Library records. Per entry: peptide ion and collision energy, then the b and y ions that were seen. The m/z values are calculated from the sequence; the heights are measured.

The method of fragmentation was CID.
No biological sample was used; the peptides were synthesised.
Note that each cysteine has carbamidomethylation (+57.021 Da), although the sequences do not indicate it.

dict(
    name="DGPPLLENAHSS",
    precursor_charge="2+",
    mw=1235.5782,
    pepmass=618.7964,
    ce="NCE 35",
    ions={193.082: (5, "y2"), 270.108: (23, "b3"), 330.141: (36, "y3"), 367.161: (20, "b4"), 379.177: (1, "y7²⁺"), 401.178: (26, "y4"), 480.245: (175, "b5"), 484.246: (7, "y9²⁺"), 515.221: (170, "y5"), 522.759: (19, "b10²⁺"), 532.772: (999, "y10²⁺"), 561.283: (79, "y11²⁺"), 566.275: (69, "b11²⁺"), 593.329: (167, "b6"), 644.263: (302, "y6"), 722.372: (98, "b7"), 757.348: (311, "y7"), 836.415: (15, "b8"), 870.432: (45, "y8"), 907.452: (29, "b9"), 967.484: (181, "y9"), 1044.511: (20, "b10"), 1064.537: (9, "y10"), 1121.559: (1, "y11"), 1131.543: (5, "b11")}
)

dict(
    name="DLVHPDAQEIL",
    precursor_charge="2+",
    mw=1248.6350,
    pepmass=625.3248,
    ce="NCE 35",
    ions={229.118: (6, "b2"), 245.186: (37, "y2"), 328.187: (8, "b3"), 339.166: (1, "b6²⁺"), 374.229: (11, "y3"), 438.714: (12, "b8²⁺"), 465.246: (16, "b4"), 502.287: (17, "y4"), 503.235: (285, "b9²⁺"), 511.269: (4, "y9²⁺"), 559.777: (999, "b10²⁺"), 562.298: (4, "b5"), 567.811: (8, "y10²⁺"), 573.324: (4, "y5"), 677.325: (5, "b6"), 688.351: (1, "y6"), 748.362: (14, "b7"), 785.404: (11, "y7"), 876.421: (57, "b8"), 922.463: (17, "y8"), 1005.464: (441, "b9"), 1021.531: (6, "y9"), 1118.548: (49, "b10")}
)

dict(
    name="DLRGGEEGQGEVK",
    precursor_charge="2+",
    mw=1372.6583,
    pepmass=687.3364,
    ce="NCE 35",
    ions={229.118: (4, "b2"), 246.181: (56, "y2"), 309.166: (2, "y6²⁺"), 375.224: (2, "y3"), 379.177: (2, "b7²⁺"), 385.219: (20, "b3"), 407.688: (3, "b8²⁺"), 432.245: (25, "y4"), 438.209: (1, "y8²⁺"), 442.241: (5, "b4"), 471.717: (7, "b9²⁺"), 495.230: (1, "y10²⁺"), 499.262: (5, "b5"), 500.228: (12, "b10²⁺"), 560.304: (4, "y5"), 564.749: (28, "b11²⁺"), 573.281: (25, "y11²⁺"), 614.284: (8, "b12²⁺"), 617.325: (58, "y6"), 628.305: (40, "b6"), 629.823: (999, "y12²⁺"), 746.368: (33, "y7"), 757.348: (62, "b7"), 814.369: (18, "b8"), 875.411: (4, "y8"), 932.432: (8, "y9"), 942.428: (53, "b9"), 989.453: (49, "y10"), 999.449: (29, "b10"), 1128.492: (209, "b11"), 1145.555: (1, "y11"), 1227.560: (89, "b12"), 1258.639: (1, "y12")}
)

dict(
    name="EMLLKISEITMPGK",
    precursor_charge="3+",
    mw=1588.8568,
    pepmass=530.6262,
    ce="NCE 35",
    ions={204.134: (63, "y2"), 216.617: (15, "y4²⁺"), 261.090: (176, "b2"), 267.141: (139, "y5²⁺"), 301.187: (963, "y3"), 308.180: (4, "b5²⁺"), 323.683: (275, "y6²⁺"), 374.174: (20, "b3"), 388.205: (70, "y7²⁺"), 408.238: (32, "b7²⁺"), 432.228: (748, "y4"), 472.760: (54, "b8²⁺"), 487.258: (62, "b4"), 488.263: (143, "y9²⁺"), 533.275: (81, "y5"), 552.310: (999, "y10²⁺"), 579.826: (43, "b10²⁺"), 608.852: (317, "y11²⁺"), 615.353: (38, "b5"), 645.346: (21, "b11²⁺"), 646.359: (397, "y6"), 665.394: (722, "y12²⁺"), 722.383: (45, "b13²⁺"), 728.438: (24, "b6"), 730.914: (178, "y13²⁺"), 775.402: (144, "y7"), 815.470: (11, "b7"), 862.434: (76, "y8"), 944.512: (27, "b8"), 975.518: (5, "y9"), 1057.596: (4, "b9"), 1158.644: (1, "b10"), 1216.697: (1, "y11"), 1329.781: (1, "y12")}
)

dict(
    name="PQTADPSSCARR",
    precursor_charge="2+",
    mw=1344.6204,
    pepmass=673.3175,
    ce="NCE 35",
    ions={226.119: (56, "b2"), 327.166: (21, "b3"), 368.680: (7, "y6²⁺"), 398.203: (21, "b4"), 402.257: (15, "y3"), 417.206: (327, "y7²⁺"), 510.238: (16, "y9²⁺"), 513.230: (799, "b5"), 562.288: (22, "y4"), 610.283: (14, "b6"), 624.791: (74, "y11²⁺"), 649.320: (54, "y5"), 784.347: (6, "b8"), 833.405: (999, "y7"), 944.378: (15, "b9"), 1015.415: (7, "b10"), 1120.516: (3, "y10"), 1171.516: (13, "b11")}
)

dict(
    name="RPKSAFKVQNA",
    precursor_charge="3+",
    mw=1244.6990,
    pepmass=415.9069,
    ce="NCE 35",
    ions={204.098: (105, "y2"), 235.148: (41, "b4²⁺"), 254.161: (378, "b2"), 270.666: (94, "b5²⁺"), 280.164: (5, "y5²⁺"), 344.200: (116, "b6²⁺"), 353.698: (64, "y6²⁺"), 382.256: (672, "b3"), 389.216: (256, "y7²⁺"), 408.248: (67, "b7²⁺"), 431.225: (22, "y4"), 432.732: (23, "y8²⁺"), 457.782: (171, "b8²⁺"), 469.288: (52, "b4"), 496.780: (195, "y9²⁺"), 521.811: (999, "b9²⁺"), 540.325: (52, "b5"), 545.306: (25, "y10²⁺"), 559.320: (139, "y5"), 578.833: (572, "b10²⁺"), 687.394: (30, "b6"), 706.388: (162, "y6"), 777.425: (47, "y7"), 815.489: (11, "b7"), 864.457: (30, "y8"), 914.557: (6, "b8"), 992.552: (1, "y9"), 1042.616: (1, "b9")}
)

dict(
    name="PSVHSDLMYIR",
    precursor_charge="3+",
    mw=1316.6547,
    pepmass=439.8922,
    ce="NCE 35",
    ions={175.119: (47, "y1"), 185.092: (14, "b2"), 211.113: (57, "b4²⁺"), 226.137: (40, "y3²⁺"), 254.629: (65, "b5²⁺"), 284.160: (4, "b3"), 288.203: (164, "y2"), 291.657: (70, "y4²⁺"), 312.143: (577, "b6²⁺"), 348.199: (39, "y5²⁺"), 368.685: (338, "b7²⁺"), 405.713: (8, "y6²⁺"), 421.219: (125, "b4"), 434.205: (999, "b8²⁺"), 449.229: (4, "y7²⁺"), 451.266: (797, "y3"), 508.251: (29, "b5"), 515.737: (30, "b9²⁺"), 517.758: (82, "y8²⁺"), 567.292: (102, "y9²⁺"), 582.307: (539, "y4"), 610.808: (231, "y10²⁺"), 623.278: (158, "b6"), 695.391: (229, "y5"), 736.362: (205, "b7"), 810.418: (60, "y6"), 867.403: (59, "b8"), 897.450: (49, "y7"), 1030.466: (7, "b9"), 1034.509: (2, "y8")}
)

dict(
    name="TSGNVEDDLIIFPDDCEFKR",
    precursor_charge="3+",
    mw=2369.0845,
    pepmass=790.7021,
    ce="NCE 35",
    ions={225.645: (1, "y3²⁺"), 246.108: (7, "b3"), 290.166: (8, "y4²⁺"), 360.151: (36, "b4"), 370.181: (11, "y5²⁺"), 427.695: (36, "y6²⁺"), 450.282: (11, "y3"), 459.220: (61, "b5"), 485.208: (23, "y7²⁺"), 533.735: (138, "y8²⁺"), 579.325: (38, "y4"), 588.262: (31, "b6"), 607.269: (220, "y9²⁺"), 663.811: (134, "y10²⁺"), 703.289: (37, "b7"), 720.353: (90, "y11²⁺"), 739.356: (55, "y5"), 776.895: (116, "y12²⁺"), 818.316: (31, "b8"), 834.409: (110, "y13²⁺"), 854.383: (32, "y6"), 891.922: (258, "y14²⁺"), 931.400: (22, "b9"), 956.443: (999, "y15²⁺"), 969.409: (41, "y7"), 1005.977: (360, "y16²⁺"), 1044.484: (54, "b10"), 1062.999: (184, "y17²⁺"), 1066.462: (125, "y8"), 1091.510: (621, "y18²⁺"), 1098.494: (32, "b19²⁺"), 1135.026: (36, "y19²⁺"), 1157.568: (34, "b11"), 1213.531: (111, "y9"), 1304.637: (19, "b12"), 1326.615: (14, "y10"), 1516.717: (5, "b14"), 1631.744: (5, "b15")}
)

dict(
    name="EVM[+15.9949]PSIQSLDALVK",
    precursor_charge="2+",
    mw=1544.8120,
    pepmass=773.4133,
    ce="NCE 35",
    ions={229.118: (4, "b2"), 246.181: (27, "y2"), 359.265: (71, "y3"), 373.226: (3, "y7²⁺"), 376.154: (95, "b3"), 430.302: (41, "y4"), 437.256: (1, "y8²⁺"), 473.206: (2, "b4"), 493.798: (2, "y9²⁺"), 537.314: (4, "y10²⁺"), 545.329: (105, "y5"), 560.238: (2, "b5"), 585.840: (507, "y11²⁺"), 658.413: (65, "y6"), 659.358: (643, "y12²⁺"), 673.323: (38, "b6"), 708.892: (15, "y13²⁺"), 745.445: (265, "y7"), 801.381: (20, "b7"), 873.504: (515, "y8"), 888.413: (12, "b8"), 986.588: (88, "y9"), 1001.497: (11, "b9"), 1073.620: (32, "y10"), 1116.524: (11, "b10"), 1170.673: (999, "y11"), 1187.561: (19, "b11"), 1300.645: (40, "b12"), 1317.708: (22, "y12"), 1399.714: (35, "b13"), 1416.777: (1, "y13")}
)

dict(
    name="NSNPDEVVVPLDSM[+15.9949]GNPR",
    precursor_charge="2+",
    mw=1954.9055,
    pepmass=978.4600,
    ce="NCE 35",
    ions={272.172: (1, "y2"), 316.125: (4, "b3"), 386.215: (2, "y3"), 413.178: (3, "b4"), 443.236: (8, "y4"), 528.205: (7, "b5"), 551.271: (1, "y10²⁺"), 590.271: (3, "y5"), 650.340: (2, "y12²⁺"), 657.247: (16, "b6"), 677.304: (40, "y6"), 756.316: (49, "b7"), 772.375: (2, "y14²⁺"), 792.331: (30, "y7"), 820.901: (76, "y15²⁺"), 855.384: (109, "b8"), 877.923: (19, "y16²⁺"), 905.415: (10, "y8"), 921.439: (27, "y17²⁺"), 954.453: (319, "b9"), 1002.467: (999, "y9"), 1051.505: (4, "b10"), 1101.536: (252, "y10"), 1164.589: (15, "b11"), 1200.604: (131, "y11"), 1279.616: (12, "b12"), 1299.673: (43, "y12"), 1366.649: (7, "b13"), 1428.715: (11, "y13"), 1513.684: (4, "b14"), 1543.742: (3, "y14"), 1570.705: (1, "b15"), 1640.795: (22, "y15"), 1684.748: (18, "b16"), 1754.838: (1, "y16"), 1781.801: (2, "b17"), 1841.870: (1, "y17")}
)

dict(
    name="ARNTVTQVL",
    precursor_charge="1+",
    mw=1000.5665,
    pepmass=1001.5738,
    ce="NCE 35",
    ions={342.188: (89, "b3"), 359.229: (16, "y3"), 443.236: (113, "b4"), 460.277: (35, "y4"), 542.305: (81, "b5"), 559.345: (17, "y5"), 643.352: (155, "b6"), 660.393: (62, "y6"), 771.411: (629, "b7"), 774.436: (27, "y7"), 870.479: (999, "b8"), 930.537: (42, "y8")}
)

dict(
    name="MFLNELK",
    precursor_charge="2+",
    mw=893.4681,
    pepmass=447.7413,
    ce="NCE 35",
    ions={147.113: (16, "y1"), 252.145: (53, "y4²⁺"), 260.197: (78, "y2"), 279.116: (310, "b2"), 308.687: (2, "y5²⁺"), 382.221: (19, "y6²⁺"), 389.239: (13, "y3"), 392.200: (55, "b3"), 503.282: (148, "y4"), 506.243: (6, "b4"), 616.366: (999, "y5"), 635.286: (55, "b5"), 748.370: (21, "b6"), 763.435: (435, "y6")}
)